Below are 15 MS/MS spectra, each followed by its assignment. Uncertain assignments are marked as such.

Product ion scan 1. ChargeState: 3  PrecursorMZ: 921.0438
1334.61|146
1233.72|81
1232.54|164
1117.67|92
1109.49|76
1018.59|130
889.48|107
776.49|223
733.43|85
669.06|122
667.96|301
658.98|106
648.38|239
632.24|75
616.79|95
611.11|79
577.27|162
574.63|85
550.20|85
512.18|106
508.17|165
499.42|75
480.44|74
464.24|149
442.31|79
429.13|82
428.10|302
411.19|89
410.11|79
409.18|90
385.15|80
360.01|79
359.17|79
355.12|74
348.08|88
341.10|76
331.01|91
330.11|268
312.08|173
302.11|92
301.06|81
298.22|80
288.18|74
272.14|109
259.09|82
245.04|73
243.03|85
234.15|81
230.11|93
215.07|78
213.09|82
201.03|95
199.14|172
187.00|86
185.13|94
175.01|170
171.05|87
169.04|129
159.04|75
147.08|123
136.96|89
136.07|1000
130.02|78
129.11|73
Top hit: TQASES[Phospho]FSS[Phospho]DEEADVELQAITTSR
Posterior probability: 30%
Competing matches: TQAS[Phospho]ESFSS[Phospho]DEEADVELQAITTSR (20%); TQASES[Phospho]FS[Phospho]SDEEADVELQAITTSR (15%); TQASESFS[Phospho]S[Phospho]DEEADVELQAITTSR (15%)
The fragments leave the site open.
What each peak is (first sequence): y1 at 175.01, b2-NH3 at 213.09, b2 at 230.11, y2-NH3 at 245.04, b3 at 301.06, y4 at 464.24, y5 at 577.27, y6 at 648.38, b7-H3PO4 at 733.43, y7 at 776.49, y8 at 889.48, y9 at 1018.59, y10 at 1117.67, y11 at 1232.54, y11 M+1 at 1233.72

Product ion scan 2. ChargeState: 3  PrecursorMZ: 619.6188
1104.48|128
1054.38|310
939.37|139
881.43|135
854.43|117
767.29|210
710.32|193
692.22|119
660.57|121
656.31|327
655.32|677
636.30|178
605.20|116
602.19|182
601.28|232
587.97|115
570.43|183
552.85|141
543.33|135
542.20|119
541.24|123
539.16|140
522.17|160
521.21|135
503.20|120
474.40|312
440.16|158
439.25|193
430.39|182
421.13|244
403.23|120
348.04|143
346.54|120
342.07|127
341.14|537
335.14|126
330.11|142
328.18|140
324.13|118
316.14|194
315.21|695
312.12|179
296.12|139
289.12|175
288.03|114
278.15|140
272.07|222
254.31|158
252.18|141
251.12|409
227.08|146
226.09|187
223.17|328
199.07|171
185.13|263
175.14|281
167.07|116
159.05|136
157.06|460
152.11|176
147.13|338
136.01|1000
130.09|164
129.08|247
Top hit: HLSTPSSVS[Phospho]PEPQDPAK
Posterior probability: 90%
Competing matches: HLSTPSS[Phospho]VSPEPQDPAK (5%)
The fragments leave the site open.
Chemical formula: C76H122N21O31P
Cleavages seen: 9 of 16
What each peak is (first sequence): y1-H2O at 129.08, y1 at 147.13, a2 at 223.17, b2 at 251.12, b6^2 at 312.12, y3 at 315.21, y6^2 at 328.18, y4 at 430.39, b4 at 439.25, y5-NH3 at 541.24, b11-H3PO4^2 at 552.85, b12-H3PO4^2 at 601.28, y6 at 655.32, y6 M+1 at 656.31, b7 at 710.32, y8 at 881.43

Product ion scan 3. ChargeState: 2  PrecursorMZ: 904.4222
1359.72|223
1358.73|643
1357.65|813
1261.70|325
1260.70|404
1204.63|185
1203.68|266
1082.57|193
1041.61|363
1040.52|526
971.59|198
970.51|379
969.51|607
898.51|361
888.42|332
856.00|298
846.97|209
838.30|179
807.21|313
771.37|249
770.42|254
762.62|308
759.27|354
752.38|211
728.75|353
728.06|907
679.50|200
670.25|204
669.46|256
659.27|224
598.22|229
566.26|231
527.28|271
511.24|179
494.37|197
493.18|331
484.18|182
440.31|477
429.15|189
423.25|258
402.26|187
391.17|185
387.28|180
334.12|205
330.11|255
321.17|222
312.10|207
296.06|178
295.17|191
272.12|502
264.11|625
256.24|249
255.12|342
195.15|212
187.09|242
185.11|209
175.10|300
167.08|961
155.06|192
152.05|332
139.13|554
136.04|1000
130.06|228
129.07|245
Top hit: SVS[Phospho]PPGYAAQTAASPAPR
Posterior probability: 90%
Competing matches: S[Phospho]VSPPGYAAQTAASPAPR (5%)
The fragments leave the site open.
Chemical formula: C75H119N22O28P
Cleavages seen: 15 of 17
What each peak is (first sequence): Y immonium at 136.04, y1 at 175.10, b2 at 187.09, y2-NH3 at 255.12, y2 at 272.12, y4-NH3 or a4 at 423.25, y4 at 440.31, y5 at 527.28, y6 at 598.22, y7 at 669.46, y14^2 at 679.50, y15^2 at 728.06, y8-H2O at 752.38, y16-H3PO4^2 at 762.62, y8 at 770.42, y9 at 898.51, y10 at 969.51, y10 M+1 at 970.51, y11 at 1040.52, y11 M+1 at 1041.61, y12 at 1203.68, y12 M+1 at 1204.63, y13 at 1260.70, y13 M+1 at 1261.70, y14 at 1357.65, y14 M+1 at 1358.73

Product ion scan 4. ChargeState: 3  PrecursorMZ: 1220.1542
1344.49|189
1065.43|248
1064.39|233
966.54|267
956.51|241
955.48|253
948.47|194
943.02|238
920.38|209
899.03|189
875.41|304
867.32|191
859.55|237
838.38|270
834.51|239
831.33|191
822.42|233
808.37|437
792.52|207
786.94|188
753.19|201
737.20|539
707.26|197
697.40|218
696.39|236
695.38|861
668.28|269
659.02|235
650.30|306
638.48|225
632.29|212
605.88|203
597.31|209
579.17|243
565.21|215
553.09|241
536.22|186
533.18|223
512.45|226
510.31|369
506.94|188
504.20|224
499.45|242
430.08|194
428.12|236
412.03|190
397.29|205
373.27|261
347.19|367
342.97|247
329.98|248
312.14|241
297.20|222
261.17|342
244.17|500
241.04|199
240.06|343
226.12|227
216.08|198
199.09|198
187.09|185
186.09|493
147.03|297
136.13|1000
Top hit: no confident match

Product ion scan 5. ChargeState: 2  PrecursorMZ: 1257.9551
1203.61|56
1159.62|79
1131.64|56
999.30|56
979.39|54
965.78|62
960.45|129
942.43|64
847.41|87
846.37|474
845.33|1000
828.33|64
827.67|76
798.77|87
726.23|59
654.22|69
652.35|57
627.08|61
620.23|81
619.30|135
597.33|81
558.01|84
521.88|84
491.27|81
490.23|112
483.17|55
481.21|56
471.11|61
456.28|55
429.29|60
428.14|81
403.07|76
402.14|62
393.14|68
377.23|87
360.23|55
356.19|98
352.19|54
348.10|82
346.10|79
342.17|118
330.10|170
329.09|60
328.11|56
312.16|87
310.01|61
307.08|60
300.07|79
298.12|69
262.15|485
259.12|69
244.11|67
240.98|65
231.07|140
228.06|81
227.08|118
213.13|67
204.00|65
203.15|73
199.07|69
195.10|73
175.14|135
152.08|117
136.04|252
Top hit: none found

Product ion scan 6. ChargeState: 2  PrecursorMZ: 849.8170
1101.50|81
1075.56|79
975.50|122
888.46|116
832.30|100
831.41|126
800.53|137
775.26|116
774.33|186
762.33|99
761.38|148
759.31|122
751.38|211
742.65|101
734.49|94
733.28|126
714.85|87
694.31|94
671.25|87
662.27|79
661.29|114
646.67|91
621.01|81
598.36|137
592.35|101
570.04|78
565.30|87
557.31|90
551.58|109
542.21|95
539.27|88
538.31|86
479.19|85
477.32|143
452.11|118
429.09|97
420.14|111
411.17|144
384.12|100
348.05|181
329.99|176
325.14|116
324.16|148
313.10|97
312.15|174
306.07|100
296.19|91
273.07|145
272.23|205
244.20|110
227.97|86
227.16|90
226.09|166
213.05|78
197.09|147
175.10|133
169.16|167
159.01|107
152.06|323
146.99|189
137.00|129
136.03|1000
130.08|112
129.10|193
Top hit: TGNES[Phospho]GSNLS[Phospho]DSGSVK
Posterior probability: 55%
Competing matches: TGNES[Phospho]GSNLSDSGS[Phospho]VK (15%); TGNES[Phospho]GSNLSDS[Phospho]GSVK (10%); TGNESGS[Phospho]NLS[Phospho]DSGSVK (10%)
The fragments leave the site open.
What each peak is (first sequence): y1-H2O at 129.10, y1 at 146.99, b2 at 159.01, b4-H2O at 384.12, y5 at 477.32, y6 at 592.35, y7-H3PO4 at 661.29, y7 at 759.31, y8-H3PO4 at 774.33, y8-H3PO4 M+1 at 775.26, y9-H3PO4 at 888.46, y10-H3PO4 at 975.50

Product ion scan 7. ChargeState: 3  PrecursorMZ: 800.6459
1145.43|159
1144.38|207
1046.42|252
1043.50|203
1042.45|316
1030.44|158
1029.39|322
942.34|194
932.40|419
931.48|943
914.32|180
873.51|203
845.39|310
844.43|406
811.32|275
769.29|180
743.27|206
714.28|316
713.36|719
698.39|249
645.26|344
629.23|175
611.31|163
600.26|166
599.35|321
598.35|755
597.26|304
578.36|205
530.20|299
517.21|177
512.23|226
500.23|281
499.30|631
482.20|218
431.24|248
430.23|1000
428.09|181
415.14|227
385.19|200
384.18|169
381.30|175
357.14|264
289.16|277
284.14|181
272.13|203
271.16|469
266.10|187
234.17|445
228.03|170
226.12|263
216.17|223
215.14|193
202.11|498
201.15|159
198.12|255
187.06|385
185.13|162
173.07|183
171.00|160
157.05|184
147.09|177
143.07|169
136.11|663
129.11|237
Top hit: SNSLDDS[Phospho]TEDVQSMDVS[Phospho]PVSK
Posterior probability: 60%
Competing matches: SNSLDDST[Phospho]EDVQSMDVS[Phospho]PVSK (35%)
The fragments leave the site open.
What each peak is (first sequence): y1-H2O at 129.11, y1 at 147.09, b2-NH3 at 185.13, b2 at 202.11, y2 at 234.17, b3-H2O at 271.16, b3 at 289.16, b4-H2O at 384.18, b4-NH3 at 385.19, y4 at 430.23, y4 M+1 at 431.24, y5-H3PO4 at 499.30, b5 at 517.21, y5 at 597.26, y6-H3PO4 at 598.35, y6-H3PO4 M+1 at 599.35, y7-H3PO4 at 713.36, y7-H3PO4 M+1 at 714.28, y7 at 811.32, y8-H3PO4 at 844.43, y9-H3PO4 at 931.48, y9-H3PO4 M+1 at 932.40, y8 or y16^2 at 942.34, b9 or y9 at 1029.39, b10-H3PO4 at 1046.42, b10 at 1144.38

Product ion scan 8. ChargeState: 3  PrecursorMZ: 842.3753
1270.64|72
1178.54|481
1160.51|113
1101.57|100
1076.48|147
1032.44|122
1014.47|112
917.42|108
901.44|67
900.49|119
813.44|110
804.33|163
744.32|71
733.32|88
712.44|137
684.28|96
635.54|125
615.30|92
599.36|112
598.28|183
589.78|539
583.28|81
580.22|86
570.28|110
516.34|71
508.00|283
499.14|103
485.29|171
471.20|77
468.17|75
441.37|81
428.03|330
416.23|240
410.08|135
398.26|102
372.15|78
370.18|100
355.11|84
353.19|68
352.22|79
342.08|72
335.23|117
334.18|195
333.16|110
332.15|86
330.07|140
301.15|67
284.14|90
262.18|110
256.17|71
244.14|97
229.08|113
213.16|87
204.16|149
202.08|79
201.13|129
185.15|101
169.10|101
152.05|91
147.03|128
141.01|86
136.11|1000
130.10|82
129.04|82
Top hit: GSAGNEVIDLSDPASNSTNLS[Phospho]PDGK
Posterior probability: 99%
Chemical formula: C99H162N29O46P
Cleavages seen: 8 of 24
What each peak is: y1-H2O at 129.04, y1 at 147.03, y2 at 204.16, y3-H2O at 301.15, b5-NH3 at 370.18, y4-H2O at 398.26, y4 at 416.23, y5-H3PO4 at 485.29, b6-NH3 at 499.14, y10-H3PO4^2 at 508.00, b6 at 516.34, b12^2 at 580.22, y5 at 583.28, y6-H3PO4 or b7-NH3 at 598.28, b7 at 615.30, y13-H3PO4^2 or y12^2 at 635.54, y13^2 at 684.28, y7-H3PO4 at 712.44, y8-H3PO4 at 813.44, y9-H3PO4 at 900.49, y9-H3PO4 M+1 at 901.44, y10-H3PO4 at 1014.47, y11-H3PO4 at 1101.57, y12 at 1270.64

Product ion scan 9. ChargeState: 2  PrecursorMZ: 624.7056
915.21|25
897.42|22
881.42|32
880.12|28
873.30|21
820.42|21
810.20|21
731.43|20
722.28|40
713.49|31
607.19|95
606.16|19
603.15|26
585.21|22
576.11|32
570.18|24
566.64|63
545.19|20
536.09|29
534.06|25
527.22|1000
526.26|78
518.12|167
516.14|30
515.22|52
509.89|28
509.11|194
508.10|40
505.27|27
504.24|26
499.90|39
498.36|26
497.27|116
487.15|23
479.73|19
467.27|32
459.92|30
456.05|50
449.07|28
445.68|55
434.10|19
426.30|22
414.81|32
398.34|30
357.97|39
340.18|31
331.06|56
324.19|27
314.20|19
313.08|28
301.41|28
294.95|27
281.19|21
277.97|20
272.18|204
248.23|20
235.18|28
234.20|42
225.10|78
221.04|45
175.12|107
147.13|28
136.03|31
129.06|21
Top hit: not identified

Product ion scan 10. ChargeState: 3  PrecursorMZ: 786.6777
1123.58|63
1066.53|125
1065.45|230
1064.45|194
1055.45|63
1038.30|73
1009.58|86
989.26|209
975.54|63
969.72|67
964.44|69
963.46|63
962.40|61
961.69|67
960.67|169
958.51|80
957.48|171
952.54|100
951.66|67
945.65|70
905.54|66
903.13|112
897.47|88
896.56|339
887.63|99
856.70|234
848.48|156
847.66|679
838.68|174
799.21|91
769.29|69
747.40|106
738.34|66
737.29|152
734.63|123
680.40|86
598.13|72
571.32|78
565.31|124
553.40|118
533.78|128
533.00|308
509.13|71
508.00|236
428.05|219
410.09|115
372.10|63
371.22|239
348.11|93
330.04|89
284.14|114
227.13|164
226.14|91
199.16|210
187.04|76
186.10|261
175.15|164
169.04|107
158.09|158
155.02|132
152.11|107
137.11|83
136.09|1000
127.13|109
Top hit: NAGPEPETSRPS[Phospho]PLGSYS[Phospho]PVR
Posterior probability: 70%
Competing matches: NAGPEPETSRPS[Phospho]PLGS[Phospho]YSPVR (15%); NAGPEPETS[Phospho]RPSPLGSYS[Phospho]PVR (5%)
The fragments leave the site open.
What each peak is (first sequence): Y immonium at 136.09, a2 or y1-NH3 at 158.09, b2-NH3 at 169.04, y1 at 175.15, b2 at 186.10, b3-NH3 at 226.14, y3 at 371.22, y3 M+1 at 372.10, y7-H3PO4 at 747.40, y16-H3PO4^2 or y15^2 at 896.56, y9-H3PO4 at 957.48, y9 at 1055.45

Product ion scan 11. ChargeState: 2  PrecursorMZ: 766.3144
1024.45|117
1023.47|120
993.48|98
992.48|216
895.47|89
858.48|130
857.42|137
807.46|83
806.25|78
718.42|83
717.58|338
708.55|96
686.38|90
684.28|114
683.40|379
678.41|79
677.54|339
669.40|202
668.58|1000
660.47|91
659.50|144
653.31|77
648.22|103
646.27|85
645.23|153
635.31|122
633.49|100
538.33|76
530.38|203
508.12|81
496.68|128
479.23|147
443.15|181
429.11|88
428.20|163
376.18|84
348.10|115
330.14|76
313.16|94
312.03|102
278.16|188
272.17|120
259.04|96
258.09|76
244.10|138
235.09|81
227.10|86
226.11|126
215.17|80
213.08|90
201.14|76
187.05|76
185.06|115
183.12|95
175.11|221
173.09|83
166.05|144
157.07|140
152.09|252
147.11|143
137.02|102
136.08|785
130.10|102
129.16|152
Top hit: SRS[Phospho]PS[Phospho]PDDILER
Posterior probability: 95%
Chemical formula: C56H96N18O28P2
Cleavages seen: 5 of 11
What each peak is: y1-H2O at 157.07, y1 at 175.11, b2-H2O at 226.11, b2 at 244.10, b4 at 508.12, y4 at 530.38, y5 or y10^2 at 645.23, precursor-H3PO4^2 at 717.58, y7 at 857.42, y9-H3PO4 at 1023.47, y8 at 1024.45

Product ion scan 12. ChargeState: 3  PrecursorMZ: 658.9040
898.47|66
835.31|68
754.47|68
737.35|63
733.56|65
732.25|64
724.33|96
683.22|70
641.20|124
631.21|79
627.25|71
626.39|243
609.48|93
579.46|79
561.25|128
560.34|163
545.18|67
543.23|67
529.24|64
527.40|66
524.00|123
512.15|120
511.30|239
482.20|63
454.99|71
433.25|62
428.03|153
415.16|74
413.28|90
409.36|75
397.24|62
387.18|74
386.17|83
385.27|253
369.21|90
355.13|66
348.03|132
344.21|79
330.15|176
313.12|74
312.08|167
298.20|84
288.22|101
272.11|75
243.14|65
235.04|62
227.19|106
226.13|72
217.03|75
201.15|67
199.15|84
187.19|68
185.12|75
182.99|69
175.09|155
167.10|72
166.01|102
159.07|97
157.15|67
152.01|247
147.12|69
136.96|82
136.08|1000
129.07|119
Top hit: LPSS[Phospho]S[Phospho]SEMGSQDGS[Phospho]PLR
Posterior probability: 20%
Competing matches: LPSS[Phospho]SS[Phospho]EMGSQDGS[Phospho]PLR (20%); LPSSS[Phospho]S[Phospho]EMGSQDGS[Phospho]PLR (20%); LPS[Phospho]S[Phospho]SSEMGSQDGS[Phospho]PLR (10%)
The fragments leave the site open.
What each peak is (first sequence): y1-H2O at 157.15, y1 at 175.09, y2 at 288.22, b3 at 298.20, y3 at 385.27, y3 M+1 at 386.17, y5-H3PO4 at 511.30, y6 at 724.33, y7-H3PO4 at 754.47, y9-H3PO4 at 898.47

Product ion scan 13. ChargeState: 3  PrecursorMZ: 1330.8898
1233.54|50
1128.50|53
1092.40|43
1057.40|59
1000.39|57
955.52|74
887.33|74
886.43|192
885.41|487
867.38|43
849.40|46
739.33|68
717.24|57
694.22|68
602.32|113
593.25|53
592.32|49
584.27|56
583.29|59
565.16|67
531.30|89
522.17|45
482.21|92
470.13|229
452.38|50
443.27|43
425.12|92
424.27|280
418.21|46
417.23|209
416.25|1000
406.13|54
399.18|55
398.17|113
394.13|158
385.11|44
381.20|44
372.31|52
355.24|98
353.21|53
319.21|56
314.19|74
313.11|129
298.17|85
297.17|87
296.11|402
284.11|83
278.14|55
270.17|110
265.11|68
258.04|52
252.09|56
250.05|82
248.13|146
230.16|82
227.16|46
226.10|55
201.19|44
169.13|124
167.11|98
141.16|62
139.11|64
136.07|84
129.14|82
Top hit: unassigned

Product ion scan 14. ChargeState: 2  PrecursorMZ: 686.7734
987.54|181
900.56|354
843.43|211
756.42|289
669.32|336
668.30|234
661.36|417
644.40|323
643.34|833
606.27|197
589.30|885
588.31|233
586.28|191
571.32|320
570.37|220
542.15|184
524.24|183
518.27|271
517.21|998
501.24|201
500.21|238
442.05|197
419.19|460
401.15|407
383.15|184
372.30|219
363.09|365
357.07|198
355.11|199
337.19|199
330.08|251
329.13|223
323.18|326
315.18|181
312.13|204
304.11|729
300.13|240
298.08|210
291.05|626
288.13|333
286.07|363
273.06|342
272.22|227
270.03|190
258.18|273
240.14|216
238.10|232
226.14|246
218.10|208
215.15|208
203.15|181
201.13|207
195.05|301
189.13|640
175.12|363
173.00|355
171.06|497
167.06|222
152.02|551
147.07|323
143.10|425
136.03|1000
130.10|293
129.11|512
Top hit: DGDSGSLGS[Phospho]PSASR
Posterior probability: 85%
Competing matches: DGDSGS[Phospho]LGSPSASR (5%)
The fragments leave the site open.
Chemical formula: C49H82N17O27P
Cleavages seen: 4 of 13
What each peak is (first sequence): b2 at 173.00, y1 at 175.12, b3-H2O at 270.03, b3 at 288.13, y3-H2O at 315.18, b4-H2O at 357.07, y5-NH3 or y10^2 at 500.21, y5 at 517.21, y5 M+1 at 518.27, y6-H3PO4 at 586.28, y7-H3PO4 at 643.34, y7-H3PO4 M+1 at 644.40, y8-H3PO4 at 756.42, y9-H3PO4 at 843.43, y10-H3PO4 at 900.56, y11-H3PO4 at 987.54

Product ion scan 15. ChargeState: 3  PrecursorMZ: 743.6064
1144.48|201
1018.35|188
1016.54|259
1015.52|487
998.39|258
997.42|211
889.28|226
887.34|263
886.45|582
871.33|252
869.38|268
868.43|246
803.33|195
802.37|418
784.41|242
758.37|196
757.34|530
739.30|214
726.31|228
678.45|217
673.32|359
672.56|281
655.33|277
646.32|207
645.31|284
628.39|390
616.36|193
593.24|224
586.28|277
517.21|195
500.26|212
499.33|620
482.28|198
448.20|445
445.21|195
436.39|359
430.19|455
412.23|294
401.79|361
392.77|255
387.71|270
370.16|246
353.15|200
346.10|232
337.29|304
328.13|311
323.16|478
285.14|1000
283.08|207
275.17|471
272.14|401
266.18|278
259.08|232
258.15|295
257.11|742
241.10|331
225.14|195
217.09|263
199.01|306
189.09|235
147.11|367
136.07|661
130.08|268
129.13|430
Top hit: HFYS[Phospho]S[Phospho]SESEEEEESHKK
Posterior probability: 50%
Competing matches: HFYS[Phospho]SS[Phospho]ESEEEEESHKK (30%); HFYS[Phospho]SSES[Phospho]EEEEESHKK (5%)
The fragments leave the site open.
What each peak is (first sequence): y1-H2O at 129.13, Y immonium at 136.07, y1 at 147.11, a2 at 257.11, y2 at 275.17, b2 at 285.14, y3 at 412.23, b3-H2O at 430.19, b3 at 448.20, y4-NH3 at 482.28, y4 at 499.33, y4 M+1 at 500.26, b4-H3PO4 at 517.21, y10^2 at 616.36, y5 at 628.39, y6 at 757.34, y6 M+1 at 758.37, y7-H2O at 868.43, y7-NH3 or b6 at 869.38, y7 at 886.45, y7 M+1 at 887.34, y16-H3PO4^2 or y8-H2O at 997.42, b7 or y8-NH3 at 998.39, y8 at 1015.52, y8 M+1 at 1016.54, y9 at 1144.48

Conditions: The sample was sourced from Mus musculus. Tandem mass spectra were obtained on Orbitrap Fusion Lumos. Low-resolution MS/MS; allow 0.5 m/z on fragment masses.